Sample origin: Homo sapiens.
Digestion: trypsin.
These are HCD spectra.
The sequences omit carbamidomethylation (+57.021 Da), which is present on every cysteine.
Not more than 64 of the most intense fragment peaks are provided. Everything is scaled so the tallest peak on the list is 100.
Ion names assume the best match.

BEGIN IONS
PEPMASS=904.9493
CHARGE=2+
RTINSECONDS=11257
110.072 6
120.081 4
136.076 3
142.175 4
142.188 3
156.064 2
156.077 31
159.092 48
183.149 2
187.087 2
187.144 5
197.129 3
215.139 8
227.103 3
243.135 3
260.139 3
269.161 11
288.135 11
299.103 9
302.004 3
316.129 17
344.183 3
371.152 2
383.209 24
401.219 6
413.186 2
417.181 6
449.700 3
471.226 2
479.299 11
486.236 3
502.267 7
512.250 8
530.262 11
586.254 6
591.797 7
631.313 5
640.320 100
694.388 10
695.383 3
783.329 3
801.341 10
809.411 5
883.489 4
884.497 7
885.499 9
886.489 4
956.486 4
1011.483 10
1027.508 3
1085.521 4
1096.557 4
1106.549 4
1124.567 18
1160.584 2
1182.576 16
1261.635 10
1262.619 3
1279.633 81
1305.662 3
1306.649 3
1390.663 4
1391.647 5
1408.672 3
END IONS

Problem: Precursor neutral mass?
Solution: The calculation (m/z − 1.00728) × 2 returns 1807.884 Da.

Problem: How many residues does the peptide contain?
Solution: 16 amino acid residues.

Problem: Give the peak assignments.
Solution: 156.077 -> y1 | 269.161 -> y2 | 479.299 -> y4 | 694.388 -> y7 | 809.411 -> y8 | 956.486 -> y9 | 1085.521 -> y10 | 1182.576 -> y11 | 591.797 -> y11++ | 1279.633 -> y12 | 640.320 -> y12++ | 1408.672 -> y13 | 215.139 -> b2 | 401.219 -> b3 | 530.262 -> b4 | 1261.635 -> y12-H2O | 631.313 -> y12-H2O++ | 1390.663 -> y13-H2O | 197.129 -> b2-H2O | 383.209 -> b3-H2O | 512.250 -> b4-H2O | 187.144 -> a2 | 502.267 -> a4 | 227.103 -> internal EP | 260.139 -> internal TW-CO | 288.135 -> internal TW | 316.129 -> internal WE | 471.226 -> internal PPEF | 586.254 -> internal PPEFD | 110.072 -> imm. H | 120.081 -> imm. F | 159.092 -> imm. W

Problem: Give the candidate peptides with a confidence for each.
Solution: LTWEPPEFDGGTPILH
Probability: 0.99